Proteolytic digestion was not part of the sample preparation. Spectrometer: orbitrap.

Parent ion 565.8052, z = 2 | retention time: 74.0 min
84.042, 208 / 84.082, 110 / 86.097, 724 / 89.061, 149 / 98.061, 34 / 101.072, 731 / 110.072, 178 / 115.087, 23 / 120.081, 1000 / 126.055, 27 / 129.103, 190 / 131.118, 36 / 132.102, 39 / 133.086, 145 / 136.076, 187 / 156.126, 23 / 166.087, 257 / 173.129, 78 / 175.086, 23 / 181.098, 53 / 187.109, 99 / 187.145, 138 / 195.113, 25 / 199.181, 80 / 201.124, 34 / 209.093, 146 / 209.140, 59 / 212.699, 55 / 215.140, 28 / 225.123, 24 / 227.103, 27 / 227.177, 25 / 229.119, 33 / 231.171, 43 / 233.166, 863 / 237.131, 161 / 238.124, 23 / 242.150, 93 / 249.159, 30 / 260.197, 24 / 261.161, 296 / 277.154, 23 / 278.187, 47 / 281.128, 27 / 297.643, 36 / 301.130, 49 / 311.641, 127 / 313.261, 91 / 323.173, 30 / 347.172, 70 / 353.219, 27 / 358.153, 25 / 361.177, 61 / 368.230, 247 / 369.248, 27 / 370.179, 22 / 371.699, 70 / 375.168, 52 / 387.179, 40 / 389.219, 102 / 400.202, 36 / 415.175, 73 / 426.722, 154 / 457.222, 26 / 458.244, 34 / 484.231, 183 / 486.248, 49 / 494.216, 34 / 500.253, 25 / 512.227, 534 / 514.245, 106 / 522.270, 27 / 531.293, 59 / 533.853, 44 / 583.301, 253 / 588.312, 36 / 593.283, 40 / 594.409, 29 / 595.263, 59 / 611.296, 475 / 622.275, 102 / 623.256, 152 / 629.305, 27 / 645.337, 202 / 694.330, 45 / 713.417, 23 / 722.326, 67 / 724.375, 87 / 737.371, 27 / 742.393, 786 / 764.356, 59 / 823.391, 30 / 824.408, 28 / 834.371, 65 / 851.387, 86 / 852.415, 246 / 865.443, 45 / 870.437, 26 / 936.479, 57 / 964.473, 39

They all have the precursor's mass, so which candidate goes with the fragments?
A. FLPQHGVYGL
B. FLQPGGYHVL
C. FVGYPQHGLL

Select B (FLQPGGYHVL).

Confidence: firm
Interpreted peaks: 86.097 imm. L/I | 101.072 imm. Q | 110.072 imm. H | 120.081 imm. F | 132.102 y1 | 136.076 imm. Y | 231.171 y2 | 233.166 a2 | 242.150 internal-LQ | 261.161 b2 | 301.130 internal-YH | 323.173 y6^2 | 358.153 internal-GYH | 368.230 y3 | 371.699 y7^2 | 375.168 internal-PGGY | 389.219 b3 | 400.202 internal-YHV | 415.175 internal-GGYH | 457.222 internal-GYHV | 500.253 b9^2 | 512.227 internal-PGGYH | 531.293 y4 | 588.312 y5 | 611.296 internal-PGGYHV | 645.337 y6 | 742.393 y7
Further peaks fit a co-eluting peptide: TYDRVESLF/2 at m/z 565.28, with 166.087 y1 | 764.356 b6 | 851.387 b7 | 865.443 y7 | 964.473 b8